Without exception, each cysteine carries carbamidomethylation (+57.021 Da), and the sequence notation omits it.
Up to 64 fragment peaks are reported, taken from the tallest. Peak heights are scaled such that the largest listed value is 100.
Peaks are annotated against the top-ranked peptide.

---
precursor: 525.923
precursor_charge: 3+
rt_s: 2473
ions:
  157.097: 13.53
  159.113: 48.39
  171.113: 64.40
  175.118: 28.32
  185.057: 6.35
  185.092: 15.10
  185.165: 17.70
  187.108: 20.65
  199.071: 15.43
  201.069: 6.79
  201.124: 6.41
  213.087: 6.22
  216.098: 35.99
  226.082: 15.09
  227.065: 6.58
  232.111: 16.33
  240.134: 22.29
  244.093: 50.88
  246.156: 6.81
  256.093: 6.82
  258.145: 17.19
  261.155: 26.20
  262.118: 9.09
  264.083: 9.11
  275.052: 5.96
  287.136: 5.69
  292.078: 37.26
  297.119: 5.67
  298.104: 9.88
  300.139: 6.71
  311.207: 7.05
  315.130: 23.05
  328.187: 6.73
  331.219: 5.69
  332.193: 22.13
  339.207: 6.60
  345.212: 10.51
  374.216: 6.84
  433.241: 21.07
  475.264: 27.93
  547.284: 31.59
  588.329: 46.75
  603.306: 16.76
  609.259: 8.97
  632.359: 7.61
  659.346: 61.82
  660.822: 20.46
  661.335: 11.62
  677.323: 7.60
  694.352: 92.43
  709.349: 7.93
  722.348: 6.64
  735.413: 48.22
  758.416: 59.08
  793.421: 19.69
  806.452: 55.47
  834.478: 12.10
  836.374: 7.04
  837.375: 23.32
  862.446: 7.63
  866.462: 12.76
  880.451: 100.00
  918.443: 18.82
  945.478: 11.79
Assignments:
  175.118 y1+ +R
  331.219 y2+ +R
  603.306 y11++
  660.822 y12++ +D
  709.349 y13++ +P
Best candidate: SAPDSALLGACSDRR - 0.85 or none of these - 0.15
Monoisotopic mass: 1574.7471 Da | Bond coverage: 5 of 14 | Protein: Xaa-Pro aminopeptidase (pepP, Q1LRA8) | Protein positions: 2-16 | Observed mass: 1574.747 Da | Order not fixed by the main ion series: S1-A2, S5-D13

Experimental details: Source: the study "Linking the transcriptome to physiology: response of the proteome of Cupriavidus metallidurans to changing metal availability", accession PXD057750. The sample was sourced from Cupriavidus metallidurans CH34. The sample: medium: Tris-buffered mineral salt medium with sodium gluconate. The proteins were cleaved with trypsin. The instrument in this experiment was Orbitrap Exploris 480; ions were fragmented by HCD.